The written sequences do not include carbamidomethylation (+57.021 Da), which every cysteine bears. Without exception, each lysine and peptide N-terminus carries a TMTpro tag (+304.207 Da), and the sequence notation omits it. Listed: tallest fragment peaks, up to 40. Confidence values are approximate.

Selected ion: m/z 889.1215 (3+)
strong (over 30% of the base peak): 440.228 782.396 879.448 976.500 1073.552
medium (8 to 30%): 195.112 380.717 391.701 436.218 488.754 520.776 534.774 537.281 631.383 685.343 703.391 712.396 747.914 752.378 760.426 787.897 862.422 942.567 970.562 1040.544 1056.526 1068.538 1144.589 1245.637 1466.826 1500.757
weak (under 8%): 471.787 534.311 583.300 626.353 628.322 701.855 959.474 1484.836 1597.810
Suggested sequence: T[Phospho]RSEPLPPSATAPPPPGPMQPR, probability 70%; alternatively TRS[Phospho]EPLPPSATAPPPPGPMQPR, probability 25%
Same sequence; the site is what is uncertain.
Protein match: Histone deacetylase 7 (HDAC7, Q8WUI4)
Residues: 356-377
Protein's organism: Homo sapiens
Fragment annotation (best match): 195.112 (int(PP)); 380.717 (b4-H3PO4++); 391.701 (y7++); 440.228 (y8++); 488.754 (y9++); 534.311 (b7-H3PO4++); 534.774 (b6++); 537.281 (y10++); 583.300 (b7++); 626.353 (b9-H3PO4++); 628.322 (y5); 631.383 (b3-H3PO4); 685.343 (y6); 701.855 (b10-H2O++); 712.396 (b11-H3PO4++); 747.914 (b12-H3PO4++); 752.378 (b11-H2O++); 760.426 (b4-H3PO4); 782.396 (y7); 787.897 (b12-H2O++); 862.422 (y8-NH3); 879.448 (y8); 959.474 (y9-NH3); 970.562 (b6-H3PO4); 976.500 (y9); 1040.544 (a6); 1056.526 (y10-NH3); 1068.538 (b6); 1073.552 (y10); 1144.589 (y11); 1245.637 (y12); 1500.757 (y15); 1597.810 (y16)

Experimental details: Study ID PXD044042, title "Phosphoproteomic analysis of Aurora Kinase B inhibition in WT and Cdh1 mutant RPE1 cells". The sample under study is from Homo sapiens. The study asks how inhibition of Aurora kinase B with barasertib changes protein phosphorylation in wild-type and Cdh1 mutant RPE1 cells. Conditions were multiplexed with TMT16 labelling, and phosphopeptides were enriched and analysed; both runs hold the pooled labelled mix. The sample: strain: RPE1; material: cells; tmt mix: wild type and Cdh1 mutant, barasertib and untreated. Proteins were proteolysed with trypsin. Mass spectrometer Orbitrap Eclipse, fragmentation HCD.